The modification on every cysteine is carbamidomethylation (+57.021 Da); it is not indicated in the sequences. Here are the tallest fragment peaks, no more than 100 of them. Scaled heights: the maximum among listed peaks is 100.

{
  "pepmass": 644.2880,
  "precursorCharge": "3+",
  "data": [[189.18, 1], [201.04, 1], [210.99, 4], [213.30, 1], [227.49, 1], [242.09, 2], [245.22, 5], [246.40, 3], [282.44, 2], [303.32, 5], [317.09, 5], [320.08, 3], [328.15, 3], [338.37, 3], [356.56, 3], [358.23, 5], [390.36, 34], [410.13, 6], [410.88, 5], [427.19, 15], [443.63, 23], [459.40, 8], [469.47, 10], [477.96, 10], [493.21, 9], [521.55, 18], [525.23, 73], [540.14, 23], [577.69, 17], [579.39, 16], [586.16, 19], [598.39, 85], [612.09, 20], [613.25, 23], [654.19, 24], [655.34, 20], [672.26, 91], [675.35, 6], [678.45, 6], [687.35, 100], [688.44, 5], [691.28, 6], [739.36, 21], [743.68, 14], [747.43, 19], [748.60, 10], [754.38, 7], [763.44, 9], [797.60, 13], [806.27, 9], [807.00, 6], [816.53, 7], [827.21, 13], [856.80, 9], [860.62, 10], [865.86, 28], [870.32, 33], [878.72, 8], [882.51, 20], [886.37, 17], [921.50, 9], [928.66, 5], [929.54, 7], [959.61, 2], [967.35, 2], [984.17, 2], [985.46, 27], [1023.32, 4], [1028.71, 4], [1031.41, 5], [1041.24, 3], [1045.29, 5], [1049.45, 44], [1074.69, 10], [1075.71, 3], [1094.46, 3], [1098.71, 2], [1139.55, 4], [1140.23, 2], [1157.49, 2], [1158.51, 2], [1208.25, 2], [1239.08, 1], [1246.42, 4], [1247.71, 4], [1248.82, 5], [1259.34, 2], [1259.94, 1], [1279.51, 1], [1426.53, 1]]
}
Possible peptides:
1. SLDELNPIYM(ox)M(ox)SDSGAR: 99%
Molecular formula: C79H127N21O31S2 | Precursor mass error: -1.4 ppm | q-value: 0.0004 | Protein's organism: Bacillus subtilis | Observed mass: 1929.842 Da | Order taken from the database: S1-L2, D3-L5, P7-I8, M11-D13, G15-R17
Labelled peaks:
m/z 303.32: y3
m/z 390.36: y4
m/z 427.19: b4-H2O
m/z 443.63: y8^2
m/z 525.23: y9^2
m/z 672.26: b6
m/z 678.45: y12-H2O^2
m/z 687.35: y12^2
m/z 739.36: y7
m/z 865.86: y15^2
m/z 882.51: b8
m/z 886.37: y8
m/z 1031.41: y9-H2O
m/z 1049.45: y9

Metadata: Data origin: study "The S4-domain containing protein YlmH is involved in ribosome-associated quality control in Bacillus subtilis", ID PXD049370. This sample is of Bacillus subtilis subsp. subtilis str. 168 origin. The sample: strain: 168; material: cells; medium: LB; extract: anti-FLAG affinity pull-down, in-gel tryptic digest. The protease here was trypsin. The spectra were recorded on Q Exactive Plus. Fragment masses are of low resolution, good to about 0.5 m/z.